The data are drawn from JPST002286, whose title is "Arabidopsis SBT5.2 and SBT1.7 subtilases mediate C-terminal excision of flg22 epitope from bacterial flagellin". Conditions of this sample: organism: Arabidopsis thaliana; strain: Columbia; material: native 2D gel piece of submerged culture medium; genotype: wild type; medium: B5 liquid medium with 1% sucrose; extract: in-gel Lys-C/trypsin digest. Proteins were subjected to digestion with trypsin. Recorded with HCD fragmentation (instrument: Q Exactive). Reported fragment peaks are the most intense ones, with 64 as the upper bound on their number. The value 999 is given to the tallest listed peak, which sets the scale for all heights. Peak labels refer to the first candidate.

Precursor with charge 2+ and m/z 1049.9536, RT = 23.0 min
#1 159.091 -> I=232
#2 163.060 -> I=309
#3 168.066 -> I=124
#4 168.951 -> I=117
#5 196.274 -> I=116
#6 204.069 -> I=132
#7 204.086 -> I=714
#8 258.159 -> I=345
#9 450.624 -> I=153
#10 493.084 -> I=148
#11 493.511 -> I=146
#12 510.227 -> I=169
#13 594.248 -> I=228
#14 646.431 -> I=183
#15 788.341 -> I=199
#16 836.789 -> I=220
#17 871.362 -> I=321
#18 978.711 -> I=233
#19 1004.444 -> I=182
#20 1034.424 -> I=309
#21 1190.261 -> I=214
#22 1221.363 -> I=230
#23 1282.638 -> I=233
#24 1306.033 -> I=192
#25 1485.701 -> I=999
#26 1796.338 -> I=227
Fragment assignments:
y(5)	594.25
y(7) +NY	871.36
y(8) +Y	1034.42
b(6)-NH3	788.34
a(2)	258.16
Imm-W	159.09
Best match: WVQNNYM[Oxidation]IYNYC[Carbamidomethyl]TDAK
Match confidence: 0.60
Other possibilities: none